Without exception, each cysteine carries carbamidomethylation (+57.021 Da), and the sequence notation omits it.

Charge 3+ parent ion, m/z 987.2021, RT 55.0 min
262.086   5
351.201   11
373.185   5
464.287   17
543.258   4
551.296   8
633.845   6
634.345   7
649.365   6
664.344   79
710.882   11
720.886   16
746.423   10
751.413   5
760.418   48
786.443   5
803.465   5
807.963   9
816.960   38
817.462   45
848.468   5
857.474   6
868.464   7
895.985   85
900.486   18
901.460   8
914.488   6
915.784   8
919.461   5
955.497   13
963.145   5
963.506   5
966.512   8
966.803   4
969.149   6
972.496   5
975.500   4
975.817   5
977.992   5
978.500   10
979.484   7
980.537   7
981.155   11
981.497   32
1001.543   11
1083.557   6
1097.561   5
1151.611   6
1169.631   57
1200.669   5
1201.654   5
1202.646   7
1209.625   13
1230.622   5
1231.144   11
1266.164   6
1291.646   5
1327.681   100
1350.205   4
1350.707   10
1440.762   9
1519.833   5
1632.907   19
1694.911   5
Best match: LGLSWTKAGSPAPPGVIPFQSGFIFTQR
P(correct): 99%
Could also be: -
Elemental formula: C140H211N35O36
Mass error: +3.0 ppm
Cleavages seen: 13 of 27
Annotation: {"y(11)": 1327.681, "y(16)²⁺": 895.985, "y(11)²⁺": 664.344, "b(12)": 1169.631, "b(16)²⁺": 760.418, "b(17)²⁺+i": 817.462, "b(17)²⁺": 816.960, "b(17)": 1632.907, "PPGVI internal": 464.287, "y(12)²⁺": 720.886, "y(8)": 955.497, "PPGV internal": 351.201, "b(15)²⁺": 710.882, "b(10)": 1001.543, "b(17)-H2O²⁺": 807.963, "y(12)": 1440.762, "y(4)": 551.296, "b(13)²⁺+i": 634.345, "y(7)": 868.464, "y(9)": 1083.557, "b(13)²⁺": 633.845, "y(22)²⁺": 1151.611, "y(10)": 1230.622, "b(16)-H2O²⁺": 751.413, "b(16)": 1519.833, "b(7)": 786.443, "PFQ internal": 373.185}

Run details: Recorded for this sample: run type: standard. The fragmentation method was HCD. Source: synthetic peptides.